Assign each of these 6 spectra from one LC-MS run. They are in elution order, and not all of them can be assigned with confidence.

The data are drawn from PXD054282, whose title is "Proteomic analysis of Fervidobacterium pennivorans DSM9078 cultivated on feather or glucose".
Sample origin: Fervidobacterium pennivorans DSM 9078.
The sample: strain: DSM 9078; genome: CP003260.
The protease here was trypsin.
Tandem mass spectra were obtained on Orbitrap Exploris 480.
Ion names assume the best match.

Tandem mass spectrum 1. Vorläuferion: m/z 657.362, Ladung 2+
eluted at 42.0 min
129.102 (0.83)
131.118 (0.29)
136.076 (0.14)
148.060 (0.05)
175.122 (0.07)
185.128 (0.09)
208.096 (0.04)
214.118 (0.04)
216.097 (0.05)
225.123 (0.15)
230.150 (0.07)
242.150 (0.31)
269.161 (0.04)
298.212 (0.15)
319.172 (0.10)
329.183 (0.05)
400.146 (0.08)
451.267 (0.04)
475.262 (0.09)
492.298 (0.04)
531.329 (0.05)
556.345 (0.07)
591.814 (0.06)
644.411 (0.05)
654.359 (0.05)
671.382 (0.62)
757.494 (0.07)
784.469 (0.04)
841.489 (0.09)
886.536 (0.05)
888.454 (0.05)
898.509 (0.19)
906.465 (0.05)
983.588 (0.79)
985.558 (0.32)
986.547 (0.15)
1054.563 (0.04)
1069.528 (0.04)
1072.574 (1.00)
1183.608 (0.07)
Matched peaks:
216.097 → internal-QS
225.123 → b2-NH3
242.150 → b2
319.172 → y3
329.183 → b3
475.262 → y5
591.814 → y13-H2O++
654.359 → y7-NH3
671.382 → y7
784.469 → y8
841.489 → y9
898.509 → y10
1054.563 → y12-H2O
1072.574 → y12
1183.608 → y13-NH3
Top hit: IQSSGGLPVGVSGR (99%)
Chemical formula: C55H96N18O19 | Taxon: Fervidobacterium pennivorans | Observed mass: 1312.709 Da
Likely also present: TTKPELIATAIR, 2+, precursor 657.39. Ions: y5 531.329, y6 644.411, y7 757.494, y8 886.536, y9 983.588

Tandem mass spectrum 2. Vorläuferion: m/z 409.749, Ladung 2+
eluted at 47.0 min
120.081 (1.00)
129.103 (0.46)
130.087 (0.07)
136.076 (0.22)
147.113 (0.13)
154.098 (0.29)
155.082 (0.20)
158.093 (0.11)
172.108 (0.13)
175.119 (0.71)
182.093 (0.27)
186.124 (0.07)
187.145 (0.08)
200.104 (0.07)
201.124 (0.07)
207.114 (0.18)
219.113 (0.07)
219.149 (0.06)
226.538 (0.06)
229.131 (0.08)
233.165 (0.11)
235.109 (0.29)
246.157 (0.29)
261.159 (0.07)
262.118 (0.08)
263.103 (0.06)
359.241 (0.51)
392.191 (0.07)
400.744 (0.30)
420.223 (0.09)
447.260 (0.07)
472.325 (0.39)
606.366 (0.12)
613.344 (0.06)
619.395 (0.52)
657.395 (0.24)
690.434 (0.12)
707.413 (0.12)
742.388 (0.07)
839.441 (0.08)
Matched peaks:
120.081 → imm(F)
158.093 → y1-NH3
172.108 → a2
175.119 → y1
182.093 → b2-H2O
200.104 → b2
219.113 → internal-AF
229.131 → y2-NH3
233.165 → internal-FL-CO
246.157 → y2
261.159 → internal-FL
359.241 → y3
400.744 → precursor-H2O++
472.325 → y4
619.395 → y5
690.434 → y6
Top hit: QAFLIAR (99%)
Chemical formula: C38H63N11O9 | Taxon: Fervidobacterium pennivorans | Observed mass: 817.483 Da

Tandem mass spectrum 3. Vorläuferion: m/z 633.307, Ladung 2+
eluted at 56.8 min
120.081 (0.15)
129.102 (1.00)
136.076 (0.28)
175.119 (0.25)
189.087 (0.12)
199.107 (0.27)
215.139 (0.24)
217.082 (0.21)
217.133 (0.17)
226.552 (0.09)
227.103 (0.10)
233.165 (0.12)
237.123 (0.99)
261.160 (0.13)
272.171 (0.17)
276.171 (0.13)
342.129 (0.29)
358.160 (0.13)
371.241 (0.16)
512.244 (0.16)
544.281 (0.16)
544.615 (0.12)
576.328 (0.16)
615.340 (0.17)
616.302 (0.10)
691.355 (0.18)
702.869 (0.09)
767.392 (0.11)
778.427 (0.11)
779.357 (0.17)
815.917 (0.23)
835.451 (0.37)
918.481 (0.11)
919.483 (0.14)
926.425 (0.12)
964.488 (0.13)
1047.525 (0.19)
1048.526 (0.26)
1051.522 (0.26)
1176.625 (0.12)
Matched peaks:
120.081 → imm(F)
129.102 → y1-H2O
215.139 → a2
512.244 → y9++
544.281 → b5
779.357 → y7
926.425 → y8
Top hit: EIPFGEGM(+15.99)LEK (90%)
Chemical formula: C56H88N12O19S | Taxon: Fervidobacterium pennivorans | Observed mass: 1264.599 Da
Likely also present: TDSEGYMLVPR, 2+, precursor 634.30. Ions: y1 175.119, b2 217.082, y2 272.171, y3 371.241, y6 778.427, y7 835.451, y8 964.488, y9 1051.522

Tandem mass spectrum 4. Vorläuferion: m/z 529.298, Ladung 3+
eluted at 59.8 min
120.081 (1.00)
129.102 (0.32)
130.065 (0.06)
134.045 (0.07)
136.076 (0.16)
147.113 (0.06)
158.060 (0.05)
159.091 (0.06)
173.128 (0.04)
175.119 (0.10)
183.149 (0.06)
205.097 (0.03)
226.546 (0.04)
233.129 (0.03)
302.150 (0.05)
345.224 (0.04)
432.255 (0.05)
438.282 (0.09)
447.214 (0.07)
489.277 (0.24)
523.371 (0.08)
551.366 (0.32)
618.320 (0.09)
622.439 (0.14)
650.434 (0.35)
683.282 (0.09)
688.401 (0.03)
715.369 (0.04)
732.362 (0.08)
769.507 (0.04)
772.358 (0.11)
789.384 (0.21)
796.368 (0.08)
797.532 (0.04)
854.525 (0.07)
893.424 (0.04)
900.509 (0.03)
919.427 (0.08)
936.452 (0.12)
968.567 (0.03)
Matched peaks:
120.081 → imm(F)
175.119 → y1
205.097 → internal-FG
345.224 → y3
432.255 → y4
438.282 → b4
489.277 → y5
523.371 → a5
551.366 → b5
618.320 → y6
622.439 → a6
650.434 → b6
732.362 → y7
772.358 → y8-NH3
789.384 → y8
854.525 → b8
919.427 → y9-NH3
936.452 → y9
968.567 → b9
Top hit: RPLALVFGNEGSGIR (99%)
Chemical formula: C70H116N22O20 | Taxon: Fervidobacterium pennivorans | Observed mass: 1584.872 Da

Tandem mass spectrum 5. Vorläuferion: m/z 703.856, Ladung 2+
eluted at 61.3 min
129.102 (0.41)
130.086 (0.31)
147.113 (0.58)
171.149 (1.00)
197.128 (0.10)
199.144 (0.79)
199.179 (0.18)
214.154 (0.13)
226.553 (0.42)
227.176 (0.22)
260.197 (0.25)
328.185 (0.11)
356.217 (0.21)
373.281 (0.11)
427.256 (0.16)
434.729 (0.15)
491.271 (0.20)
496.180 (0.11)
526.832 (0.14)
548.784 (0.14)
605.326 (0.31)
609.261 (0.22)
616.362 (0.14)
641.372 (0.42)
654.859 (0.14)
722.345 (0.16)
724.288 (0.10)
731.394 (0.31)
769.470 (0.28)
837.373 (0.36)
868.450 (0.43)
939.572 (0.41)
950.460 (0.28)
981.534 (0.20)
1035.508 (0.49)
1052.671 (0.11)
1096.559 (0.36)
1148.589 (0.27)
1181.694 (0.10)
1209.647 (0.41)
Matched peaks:
129.102 → y1-H2O
130.086 → y1-NH3
147.113 → y1
214.154 → a2
950.460 → y7
Top hit: QLSQFNEWVQK (60%); alternatively something else (40%)
Observed mass: 1405.697 Da

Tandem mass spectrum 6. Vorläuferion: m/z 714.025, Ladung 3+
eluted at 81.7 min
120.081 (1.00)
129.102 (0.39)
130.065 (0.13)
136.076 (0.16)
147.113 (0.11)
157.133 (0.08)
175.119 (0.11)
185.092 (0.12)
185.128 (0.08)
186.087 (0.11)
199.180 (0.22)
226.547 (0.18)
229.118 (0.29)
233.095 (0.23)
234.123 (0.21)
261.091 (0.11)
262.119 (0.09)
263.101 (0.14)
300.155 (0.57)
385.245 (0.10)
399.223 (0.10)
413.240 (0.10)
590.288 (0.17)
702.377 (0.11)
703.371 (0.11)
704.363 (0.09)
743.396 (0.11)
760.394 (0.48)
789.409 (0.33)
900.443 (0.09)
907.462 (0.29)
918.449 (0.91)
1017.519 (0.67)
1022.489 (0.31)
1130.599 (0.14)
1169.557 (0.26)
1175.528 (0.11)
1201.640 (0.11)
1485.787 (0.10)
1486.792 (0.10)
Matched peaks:
120.081 → imm(F)
129.102 → y1-H2O
136.076 → imm(Y)
147.113 → y1
199.180 → a2
1175.528 → y10
Top hit: LLTDYFVIC(+57.02)TANSNIHMK (60%); alternatively something else (40%)
Observed mass: 2139.053 Da